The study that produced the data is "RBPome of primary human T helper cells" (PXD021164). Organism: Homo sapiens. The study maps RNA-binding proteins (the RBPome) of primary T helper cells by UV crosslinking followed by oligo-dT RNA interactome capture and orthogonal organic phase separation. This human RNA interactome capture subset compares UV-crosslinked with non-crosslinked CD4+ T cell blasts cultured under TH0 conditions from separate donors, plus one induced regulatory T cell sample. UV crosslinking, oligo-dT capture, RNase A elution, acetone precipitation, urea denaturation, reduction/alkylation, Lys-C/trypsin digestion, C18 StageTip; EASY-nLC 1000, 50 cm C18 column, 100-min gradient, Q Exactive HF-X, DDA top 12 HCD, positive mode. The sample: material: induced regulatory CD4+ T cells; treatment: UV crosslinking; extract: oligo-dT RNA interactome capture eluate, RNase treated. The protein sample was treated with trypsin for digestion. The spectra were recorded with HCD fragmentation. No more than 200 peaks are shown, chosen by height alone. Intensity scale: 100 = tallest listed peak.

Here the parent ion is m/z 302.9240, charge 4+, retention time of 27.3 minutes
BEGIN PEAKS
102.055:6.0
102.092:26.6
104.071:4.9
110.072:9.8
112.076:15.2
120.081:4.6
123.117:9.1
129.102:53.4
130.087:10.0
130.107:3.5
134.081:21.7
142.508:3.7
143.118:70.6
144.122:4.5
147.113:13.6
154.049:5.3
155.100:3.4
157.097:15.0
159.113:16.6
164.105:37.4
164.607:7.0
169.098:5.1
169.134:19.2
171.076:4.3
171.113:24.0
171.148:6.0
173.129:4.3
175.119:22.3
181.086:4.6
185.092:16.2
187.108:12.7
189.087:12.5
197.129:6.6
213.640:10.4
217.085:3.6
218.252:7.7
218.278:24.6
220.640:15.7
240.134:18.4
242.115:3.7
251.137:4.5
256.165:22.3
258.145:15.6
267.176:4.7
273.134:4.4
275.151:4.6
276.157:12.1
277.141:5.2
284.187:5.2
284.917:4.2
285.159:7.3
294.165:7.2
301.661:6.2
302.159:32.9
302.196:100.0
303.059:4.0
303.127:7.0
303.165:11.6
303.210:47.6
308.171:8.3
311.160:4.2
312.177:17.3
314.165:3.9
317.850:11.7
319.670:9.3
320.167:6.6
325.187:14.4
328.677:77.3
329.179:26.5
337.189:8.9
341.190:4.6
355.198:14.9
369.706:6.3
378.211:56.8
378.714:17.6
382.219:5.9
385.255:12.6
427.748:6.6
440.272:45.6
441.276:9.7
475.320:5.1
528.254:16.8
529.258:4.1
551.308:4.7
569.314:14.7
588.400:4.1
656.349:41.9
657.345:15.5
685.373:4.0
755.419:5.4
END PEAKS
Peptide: GISPVVSEHRK
Match confidence: 99%
Other contenders: none in contention
Modifications: none | Elemental formula: C52H89N17O16 | Matched intensity: 53% | Protein: Ataxin-2 (ATXN2, Q99700) | Location: 782-792 | Organism: Homo sapiens | Precursor neutral mass: 1207.667 Da
Marked peaks: {"328.677": "y5(2+)", "143.118": "a2", "378.211": "y6(2+)", "129.102": "y1-18", "440.272": "y3", "656.349": "y5", "329.179": "y5(2+) isotope", "171.113": "b2", "169.134": "PV-28 internal", "240.134": "b3-18", "378.714": "y6(2+) isotope", "159.113": "VS-28 internal", "185.092": "SP internal", "220.640": "y3(2+)", "258.145": "b3", "157.097": "SP-28 internal", "355.198": "b4", "569.314": "y4", "147.113": "y1", "187.108": "VS internal", "276.157": "y4-18(2+)", "317.850": "y8(3+)", "130.087": "y1-17", "110.072": "immonium H", "441.276": "y3 isotope", "319.670": "y5-18(2+)", "337.189": "b4-18", "285.159": "y4(2+)", "197.129": "PV internal", "320.167": "y5-17(2+)", "427.748": "y7(2+)", "102.055": "immonium E", "755.419": "y6", "169.098": "VS-18 internal", "551.308": "y4-18", "144.122": "a2 isotope", "130.107": "y1-18 isotope"}